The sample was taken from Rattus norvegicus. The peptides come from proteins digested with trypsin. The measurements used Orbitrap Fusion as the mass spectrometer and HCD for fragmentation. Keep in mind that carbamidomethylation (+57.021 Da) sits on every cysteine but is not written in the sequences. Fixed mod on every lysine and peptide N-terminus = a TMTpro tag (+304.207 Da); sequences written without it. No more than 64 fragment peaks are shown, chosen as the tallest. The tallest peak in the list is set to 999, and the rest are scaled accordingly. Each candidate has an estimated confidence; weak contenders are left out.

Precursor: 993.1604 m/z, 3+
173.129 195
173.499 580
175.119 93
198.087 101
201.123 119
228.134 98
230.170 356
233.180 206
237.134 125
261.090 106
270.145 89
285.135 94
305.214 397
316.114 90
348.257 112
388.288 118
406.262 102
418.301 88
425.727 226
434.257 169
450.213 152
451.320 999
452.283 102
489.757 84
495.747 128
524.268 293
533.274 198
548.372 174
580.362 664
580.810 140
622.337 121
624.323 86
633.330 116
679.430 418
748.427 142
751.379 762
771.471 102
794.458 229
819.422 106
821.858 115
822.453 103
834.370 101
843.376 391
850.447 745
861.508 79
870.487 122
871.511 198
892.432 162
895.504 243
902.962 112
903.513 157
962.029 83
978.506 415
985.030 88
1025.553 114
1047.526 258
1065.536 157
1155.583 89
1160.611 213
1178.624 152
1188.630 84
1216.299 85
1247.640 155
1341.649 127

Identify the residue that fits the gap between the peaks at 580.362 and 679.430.
Here the gap is 99.068, a match for valine (V) with its residue mass of 99.068.

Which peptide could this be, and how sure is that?
* ESTEVQSLSLEEGEMETDVEK - 99%

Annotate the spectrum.
int SL-CO 173.129; int SL 201.123; int VQ 228.134; int EM 261.090; whole tag 305.214; int EEG 316.114; a1 406.262; b1 434.257; y1 451.320; y2 580.362; b3 622.337; y3 679.430; b4 751.379; y4 794.458; a5 822.453; b5 850.447; y5 895.504; b6 978.506; b7-H2O 1047.526; b7 1065.536; y7 1155.583; b8-H2O 1160.611; b8 1178.624; b9-H2O 1247.640; y9 1341.649

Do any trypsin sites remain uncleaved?
There are none.

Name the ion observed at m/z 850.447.
The annotation at m/z 850.447 is b5, which stands for the first 5 residues (ESTEV), charge 1+.